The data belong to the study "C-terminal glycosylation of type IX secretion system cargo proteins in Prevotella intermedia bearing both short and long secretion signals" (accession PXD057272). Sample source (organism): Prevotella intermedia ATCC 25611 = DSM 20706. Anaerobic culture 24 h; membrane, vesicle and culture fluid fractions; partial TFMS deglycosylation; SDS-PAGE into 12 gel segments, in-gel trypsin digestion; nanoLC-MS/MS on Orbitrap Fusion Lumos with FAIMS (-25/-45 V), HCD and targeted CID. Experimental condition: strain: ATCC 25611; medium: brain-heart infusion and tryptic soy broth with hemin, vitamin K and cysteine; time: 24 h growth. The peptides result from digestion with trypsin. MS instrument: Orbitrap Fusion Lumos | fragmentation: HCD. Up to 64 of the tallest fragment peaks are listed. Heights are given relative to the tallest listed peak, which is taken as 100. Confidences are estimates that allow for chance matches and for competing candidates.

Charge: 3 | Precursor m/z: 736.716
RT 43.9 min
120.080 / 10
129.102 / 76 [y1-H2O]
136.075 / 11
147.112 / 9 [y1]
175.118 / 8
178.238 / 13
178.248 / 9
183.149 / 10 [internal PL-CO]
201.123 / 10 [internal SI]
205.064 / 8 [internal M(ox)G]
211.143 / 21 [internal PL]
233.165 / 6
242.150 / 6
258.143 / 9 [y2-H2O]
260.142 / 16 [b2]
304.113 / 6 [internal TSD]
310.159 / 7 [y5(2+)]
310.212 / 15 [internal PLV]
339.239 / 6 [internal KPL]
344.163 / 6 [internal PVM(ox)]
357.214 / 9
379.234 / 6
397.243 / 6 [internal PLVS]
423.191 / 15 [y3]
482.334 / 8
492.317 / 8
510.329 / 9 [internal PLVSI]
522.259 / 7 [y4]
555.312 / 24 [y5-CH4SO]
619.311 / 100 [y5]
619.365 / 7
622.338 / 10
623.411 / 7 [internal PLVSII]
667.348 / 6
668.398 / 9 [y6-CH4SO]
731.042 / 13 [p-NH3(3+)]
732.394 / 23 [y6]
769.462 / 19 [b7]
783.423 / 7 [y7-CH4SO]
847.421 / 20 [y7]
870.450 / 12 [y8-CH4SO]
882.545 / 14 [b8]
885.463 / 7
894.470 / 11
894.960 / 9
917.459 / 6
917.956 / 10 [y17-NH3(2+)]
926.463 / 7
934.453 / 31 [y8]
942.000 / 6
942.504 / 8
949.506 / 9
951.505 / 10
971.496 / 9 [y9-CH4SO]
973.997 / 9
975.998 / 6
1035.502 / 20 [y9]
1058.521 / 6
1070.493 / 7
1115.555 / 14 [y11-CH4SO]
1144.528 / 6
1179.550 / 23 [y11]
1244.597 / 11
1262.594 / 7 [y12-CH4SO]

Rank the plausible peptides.
MKPLVSIIM(ox)GSTSDLPVM(ox)EK (99%)